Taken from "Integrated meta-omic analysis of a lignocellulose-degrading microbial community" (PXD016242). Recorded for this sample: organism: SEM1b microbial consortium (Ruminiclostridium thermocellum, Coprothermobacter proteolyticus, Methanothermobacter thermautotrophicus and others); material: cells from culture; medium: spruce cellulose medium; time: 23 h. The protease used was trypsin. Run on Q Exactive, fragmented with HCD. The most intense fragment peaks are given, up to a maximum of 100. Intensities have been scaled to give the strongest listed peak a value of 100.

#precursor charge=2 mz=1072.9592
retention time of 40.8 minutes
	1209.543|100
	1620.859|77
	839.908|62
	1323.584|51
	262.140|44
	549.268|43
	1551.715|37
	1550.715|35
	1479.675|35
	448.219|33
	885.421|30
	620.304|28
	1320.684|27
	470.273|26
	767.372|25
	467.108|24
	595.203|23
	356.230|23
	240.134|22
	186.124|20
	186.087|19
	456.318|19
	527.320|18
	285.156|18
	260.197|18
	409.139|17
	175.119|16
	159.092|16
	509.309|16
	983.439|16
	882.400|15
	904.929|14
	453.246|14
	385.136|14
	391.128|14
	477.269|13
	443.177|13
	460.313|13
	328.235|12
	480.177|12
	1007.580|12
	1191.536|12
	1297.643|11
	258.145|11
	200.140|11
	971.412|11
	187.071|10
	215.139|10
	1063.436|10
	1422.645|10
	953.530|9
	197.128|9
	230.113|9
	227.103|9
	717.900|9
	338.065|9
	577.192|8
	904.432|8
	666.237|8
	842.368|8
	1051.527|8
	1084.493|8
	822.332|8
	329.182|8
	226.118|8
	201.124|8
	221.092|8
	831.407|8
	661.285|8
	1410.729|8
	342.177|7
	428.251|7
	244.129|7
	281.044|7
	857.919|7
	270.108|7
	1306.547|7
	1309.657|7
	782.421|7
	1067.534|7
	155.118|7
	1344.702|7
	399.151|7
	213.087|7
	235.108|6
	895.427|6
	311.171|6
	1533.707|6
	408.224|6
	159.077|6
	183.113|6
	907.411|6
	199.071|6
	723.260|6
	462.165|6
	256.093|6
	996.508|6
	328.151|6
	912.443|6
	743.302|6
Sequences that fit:
1. DAC(+47.98)EKAGVNPETDFATWDK [90%]
Elemental formula: C90H133N23O36S
Mass error: +1.6 ppm
Matched intensity: 57%
Bond coverage: 15 of 18
Source protein: Extracellular solute-binding protein family 1 (Cthe_1020, A3DE73)
Residues: 172-190
Observed mass: 2143.904 Da
Order taken from the database: D1-A2, P10-E11, D18-K19
What each peak is:
| m/z | ion |
|---|---|
| 1209.543 | y(10) |
| 839.908 | y(15)++ |
| 1323.584 | y(11) |
| 262.140 | y(2) |
| 549.268 | y(4) |
| 1551.715 | y(14) 13C |
| 1550.715 | y(14) |
| 1479.675 | y(13) |
| 448.219 | y(3) |
| 620.304 | y(5) |
| 767.372 | y(6) |
| 467.108 | b(4) |
| 595.203 | b(5) |
| 356.230 | internal KAGV |
| 240.134 | internal EK-H2O |
| 409.139 | internal C(+47.98)EK |
| 159.092 | imm. W |
| 983.439 | y(8) |
| 882.400 | y(7) |
| 904.929 | y(16)++ 13C |
| 391.128 | internal C(+47.98)EK-H2O |
| 443.177 | internal PETD |
| 480.177 | internal AC(+47.98)EK |
| 1191.536 | y(10)-H2O |
| 258.145 | internal EK |
| 200.140 | internal KA |
| 971.412 | y(17)-NH3++ |
| 187.071 | b(2) |
| 1422.645 | y(12) |
| 227.103 | internal PE |
| 338.065 | b(3) |
| 577.192 | b(5)-H2O |
| 904.432 | y(16)++ |
| 666.237 | b(6) |
| 822.332 | b(8) |
| 329.182 | internal EKA |
| 661.285 | internal PETDFA |
| 342.177 | internal AGVN |
| 244.129 | y(2)-H2O |
| 281.044 | internal C(+47.98)E |
| 895.427 | y(16)-H2O++ |
| 311.171 | internal VNP |
| 159.077 | a(2) |
| 723.260 | b(7) |
| 328.151 | internal PET |